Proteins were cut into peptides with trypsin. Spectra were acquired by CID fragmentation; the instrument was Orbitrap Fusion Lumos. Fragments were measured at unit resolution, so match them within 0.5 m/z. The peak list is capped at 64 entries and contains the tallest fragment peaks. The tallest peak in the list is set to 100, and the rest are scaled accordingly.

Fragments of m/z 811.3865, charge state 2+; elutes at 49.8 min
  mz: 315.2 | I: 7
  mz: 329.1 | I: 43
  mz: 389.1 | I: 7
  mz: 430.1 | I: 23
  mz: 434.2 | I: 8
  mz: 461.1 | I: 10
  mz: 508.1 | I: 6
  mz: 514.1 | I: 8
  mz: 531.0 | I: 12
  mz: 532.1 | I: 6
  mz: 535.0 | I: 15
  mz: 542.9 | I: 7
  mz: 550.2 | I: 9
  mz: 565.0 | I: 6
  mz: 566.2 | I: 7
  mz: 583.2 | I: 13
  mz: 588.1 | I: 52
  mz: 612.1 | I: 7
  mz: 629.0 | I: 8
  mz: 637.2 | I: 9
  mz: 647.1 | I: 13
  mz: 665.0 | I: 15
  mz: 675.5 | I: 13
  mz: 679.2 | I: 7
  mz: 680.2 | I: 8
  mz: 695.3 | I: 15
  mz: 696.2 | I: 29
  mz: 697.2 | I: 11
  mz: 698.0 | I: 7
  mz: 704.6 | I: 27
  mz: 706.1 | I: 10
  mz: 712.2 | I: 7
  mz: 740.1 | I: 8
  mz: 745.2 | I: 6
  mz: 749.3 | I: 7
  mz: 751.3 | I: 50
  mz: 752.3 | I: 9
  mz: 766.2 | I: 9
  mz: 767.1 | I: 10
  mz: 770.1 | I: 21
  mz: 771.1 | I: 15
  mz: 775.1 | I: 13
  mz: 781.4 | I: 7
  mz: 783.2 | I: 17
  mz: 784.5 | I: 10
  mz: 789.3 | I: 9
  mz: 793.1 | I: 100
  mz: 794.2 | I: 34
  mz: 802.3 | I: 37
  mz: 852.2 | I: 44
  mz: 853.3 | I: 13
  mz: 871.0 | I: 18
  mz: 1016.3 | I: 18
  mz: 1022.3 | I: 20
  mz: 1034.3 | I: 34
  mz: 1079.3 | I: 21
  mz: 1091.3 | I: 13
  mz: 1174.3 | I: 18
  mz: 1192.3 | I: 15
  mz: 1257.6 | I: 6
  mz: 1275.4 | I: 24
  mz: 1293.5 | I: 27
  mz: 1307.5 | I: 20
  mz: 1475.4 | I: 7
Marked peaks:
329.1,y3 +PGR
430.1,y4 +T
531.0,y5 +T
588.1,y6 +G
751.3,y7 +Y
852.2,y8 +T
1022.3,y10 +GL
1079.3,y11 +G
1307.5,y12 +C(+125.05)
704.6,y13(2+) +T
315.2,b4
542.9,b5 +C(+125.05)
770.1,b8 +GGL
871.0,b9 +T
1034.3,b10 +Y
1091.3,b11 +G
1192.3,b12 +T
1293.5,b13 +T
514.1,y5-NH3
745.2,y14-H2O(2+)
1016.3,b10-H2O
1174.3,b12-H2O
1275.4,b13-H2O
629.0,a7
802.3,precursor-H2O(2+)
752.3,y7 13C
853.3,y8 13C
Rank 1: GGVTC(+125.05)GGLTYGTTPGR, probability 0.99
Modifications: N-ethylmaleimide on C5 | Chemical formula: C68H108N20O24S | Precursor mass error: +1.1 ppm | Explained intensity: 55% | Bond coverage: 10 of 15 | Observed mass: 1620.758 Da | Stretches of unproven order: G1-V3, G7-L8, P14-R16